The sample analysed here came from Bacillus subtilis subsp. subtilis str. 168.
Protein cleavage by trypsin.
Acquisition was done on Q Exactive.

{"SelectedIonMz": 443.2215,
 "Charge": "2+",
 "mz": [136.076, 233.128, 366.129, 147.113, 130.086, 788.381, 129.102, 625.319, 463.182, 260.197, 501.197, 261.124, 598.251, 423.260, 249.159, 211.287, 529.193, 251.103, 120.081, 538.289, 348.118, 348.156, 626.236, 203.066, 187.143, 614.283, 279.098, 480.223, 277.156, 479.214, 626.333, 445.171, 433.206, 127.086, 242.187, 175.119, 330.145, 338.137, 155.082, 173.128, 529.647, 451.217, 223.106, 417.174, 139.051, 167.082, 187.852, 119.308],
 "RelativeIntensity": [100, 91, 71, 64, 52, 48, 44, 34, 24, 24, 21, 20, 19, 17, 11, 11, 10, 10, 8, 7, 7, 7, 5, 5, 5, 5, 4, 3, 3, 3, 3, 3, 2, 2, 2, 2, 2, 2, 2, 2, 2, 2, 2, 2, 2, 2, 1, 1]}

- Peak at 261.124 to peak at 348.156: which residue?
  The step is 87.032; serine (S) has residue mass 87.032 and matches it.

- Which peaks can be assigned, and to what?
  136.08 imm. Y, 233.13 a2+, 366.13 int(YSD), 147.11 y1+, 130.09 y1-NH3+, 788.38 y6+, 129.10 y1-H2O+, 625.32 y5+, 463.18 b4+, 260.20 y2+, 261.12 b2+, 423.26 y3+, 249.16 int(YI-CO), 529.19 int(YSDY), 251.10 int(YS), 538.29 y4+, 348.12 int(YSD-H2O), 348.16 b3+, 203.07 int(SD), 279.10 int(DY), 277.16 int(YI), 479.21 int(SDYI), 445.17 b4-H2O+, 242.19 y2-H2O+, 330.15 b3-H2O+, 223.11 int(YS-CO)

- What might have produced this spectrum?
  PYSDYIK
Confidence in the match: 99%

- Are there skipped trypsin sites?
  None were missed.

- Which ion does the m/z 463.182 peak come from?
  The ion observed at m/z 463.182 is b4+. It represents the first 4 residues (PYSD), charge 1+.

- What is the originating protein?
  Surfactin synthase subunit 2 (srfAB, Q04747), residues 179 to 185.